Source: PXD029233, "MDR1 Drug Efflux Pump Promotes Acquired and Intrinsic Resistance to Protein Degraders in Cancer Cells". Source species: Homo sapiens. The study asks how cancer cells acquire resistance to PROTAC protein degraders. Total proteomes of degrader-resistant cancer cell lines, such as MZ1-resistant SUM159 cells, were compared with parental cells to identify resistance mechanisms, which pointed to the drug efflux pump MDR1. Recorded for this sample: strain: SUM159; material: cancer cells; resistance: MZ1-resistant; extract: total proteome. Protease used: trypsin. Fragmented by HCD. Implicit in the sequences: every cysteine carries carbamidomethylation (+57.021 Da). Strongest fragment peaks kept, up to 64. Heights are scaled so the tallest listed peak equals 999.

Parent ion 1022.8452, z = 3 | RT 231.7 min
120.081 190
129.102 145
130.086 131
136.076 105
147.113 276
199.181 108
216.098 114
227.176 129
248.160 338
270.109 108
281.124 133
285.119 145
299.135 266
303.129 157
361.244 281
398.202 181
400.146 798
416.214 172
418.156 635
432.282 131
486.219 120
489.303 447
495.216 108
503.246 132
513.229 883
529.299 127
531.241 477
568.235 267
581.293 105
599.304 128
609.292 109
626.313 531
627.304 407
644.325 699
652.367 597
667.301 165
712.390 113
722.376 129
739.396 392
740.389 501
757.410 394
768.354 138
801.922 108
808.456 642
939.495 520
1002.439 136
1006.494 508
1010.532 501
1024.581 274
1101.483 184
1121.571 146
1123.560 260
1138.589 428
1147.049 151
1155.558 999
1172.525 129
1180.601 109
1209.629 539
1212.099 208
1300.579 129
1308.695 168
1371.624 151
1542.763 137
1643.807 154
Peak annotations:
y1 +K	147.113
y2 +T	248.160
y3 +L	361.244
y4 +A	432.282
y5 +G	489.303
y6 +Y	652.367
y8 +GV	808.456
y9 +M	939.495
y10 +A	1010.532
y11 +Q	1138.589
y13 +VA	1308.695
y15 +SM(ox)	1542.763
y16 +T	1643.807
y20++	1006.494
y23++ +PSN	1155.558
y24++ +L	1212.099
b4	418.156
b5 +I	531.241
b6 +L	644.325
b7 +L	757.410
y1-H2O	129.102
y1-NH3	130.086
y11-NH3	1121.571
y23-CH4SO++	1123.560
y23-NH3++	1147.049
b4-H2O	400.146
b5-H2O	513.229
b6-H2O	626.313
b6-NH3	627.304
b7-H2O	739.396
b7-NH3	740.389
a5	503.246
internal-IL-CO	199.181
internal-NT	216.098
internal-IL	227.176
internal-PGD	270.109
internal-PSN-H2O	281.124
internal-SNT-H2O	285.119
internal-PSN	299.135
internal-SNT	303.129
internal-SNTI	416.214
internal-PSNPGD	568.235
immonium Y	136.076
Possible identities:
#1 DSNTILLPSNPGDVTSM(ox)VAQAMGVYGALTK [high, 99%]
Modifications: oxidation on M17; Monoisotopic mass: 3065.5049 Da; Error: +2.9 ppm; Explained intensity: 81%; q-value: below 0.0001; Observed mass: 3065.514 Da; Order taken from the database: D1-T4, P8-N10, P11-V14, S16-M17, V18-A19, G23-V24